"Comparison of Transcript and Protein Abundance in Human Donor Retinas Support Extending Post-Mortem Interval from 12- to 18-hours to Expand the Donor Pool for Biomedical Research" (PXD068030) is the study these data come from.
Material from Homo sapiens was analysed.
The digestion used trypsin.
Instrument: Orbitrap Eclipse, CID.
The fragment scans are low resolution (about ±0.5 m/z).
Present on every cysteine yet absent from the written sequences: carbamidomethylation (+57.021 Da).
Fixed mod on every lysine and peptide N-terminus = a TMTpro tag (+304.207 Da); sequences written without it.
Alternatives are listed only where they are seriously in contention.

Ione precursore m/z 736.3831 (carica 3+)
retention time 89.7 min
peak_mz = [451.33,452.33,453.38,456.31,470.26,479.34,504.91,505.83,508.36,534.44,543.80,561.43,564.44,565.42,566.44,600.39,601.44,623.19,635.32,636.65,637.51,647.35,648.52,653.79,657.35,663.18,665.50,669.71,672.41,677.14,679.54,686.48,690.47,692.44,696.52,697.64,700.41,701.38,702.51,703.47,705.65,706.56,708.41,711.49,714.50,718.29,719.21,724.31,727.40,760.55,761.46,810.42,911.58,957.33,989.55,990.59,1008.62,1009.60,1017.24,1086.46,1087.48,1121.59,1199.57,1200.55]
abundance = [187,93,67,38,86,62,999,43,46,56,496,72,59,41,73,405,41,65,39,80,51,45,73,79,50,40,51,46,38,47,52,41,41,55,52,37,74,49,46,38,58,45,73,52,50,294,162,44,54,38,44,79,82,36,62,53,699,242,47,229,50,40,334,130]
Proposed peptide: EECSFELPPGALDGLLR, 90%
Mods: only the fixed ones
Formula: C91[13C]7H156N22[15N]2O31S
Calculated monoisotopic mass: 2206.1265 Da
Matched intensity: 55%
Bond coverage: 5 of 16
Protein: Rab11 family-interacting protein 5 (RAB11FIP5, Q9BXF6)
Position in protein: 71-87
Measured neutral mass: 2206.127 Da
Residues whose order the peaks leave open: E1-S4, F5-E6, P9-A11, L12-R17
Ion assignments: 456.31 is y9 2+ | 504.91 is y10 2+ | 543.80 is b6 2+ | 561.43 is y11 2+ | 600.39 is b7 2+ | 686.48 is y6 | 810.42 is b4 | 911.58 is y9 | 1008.62 is y10 | 1009.60 is y10 13C | 1086.46 is b6 | 1087.48 is b6 13C | 1199.57 is b7 | 1200.55 is b7 13C